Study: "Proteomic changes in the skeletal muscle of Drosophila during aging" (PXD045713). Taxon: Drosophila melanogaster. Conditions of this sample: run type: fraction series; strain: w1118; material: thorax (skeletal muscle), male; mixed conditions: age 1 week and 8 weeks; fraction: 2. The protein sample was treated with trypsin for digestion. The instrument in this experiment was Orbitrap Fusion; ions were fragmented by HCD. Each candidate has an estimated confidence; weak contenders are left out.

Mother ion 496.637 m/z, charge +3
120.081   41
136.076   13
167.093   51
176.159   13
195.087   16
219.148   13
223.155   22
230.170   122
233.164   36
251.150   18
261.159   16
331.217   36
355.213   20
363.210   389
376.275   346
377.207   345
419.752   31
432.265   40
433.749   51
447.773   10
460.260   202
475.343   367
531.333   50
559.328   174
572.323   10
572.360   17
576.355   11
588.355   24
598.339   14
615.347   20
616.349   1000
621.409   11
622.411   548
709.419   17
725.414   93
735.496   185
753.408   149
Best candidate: (tmt)-TEVGHLFVK(tmt)
Estimated confidence: secure
Mods: a TMT 6/10/11-plex tag on the N-terminus and a TMT 6/10/11-plex tag on K9
Calculated mass: 1486.8913 Da
Matched intensity: 87%
Bond coverage: 8 of 8
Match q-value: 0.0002
Stretches of unproven order: none
Fragment assignments:
616.349: b4
622.411: y3
475.343: y2
376.275: y1
377.207: b5 2+
460.260: b2
735.496: y4
559.328: b3
753.408: b5
230.170: whole tag
725.414: a5
167.093: int GH-CO
433.749: b6 2+
531.333: a3
120.081: imm F
432.265: a2
331.217: b1
233.164: int LF-CO
588.355: a4
223.155: int HL-CO
251.150: int HL
261.159: int LF
195.087: int GH
598.339: b4-H2O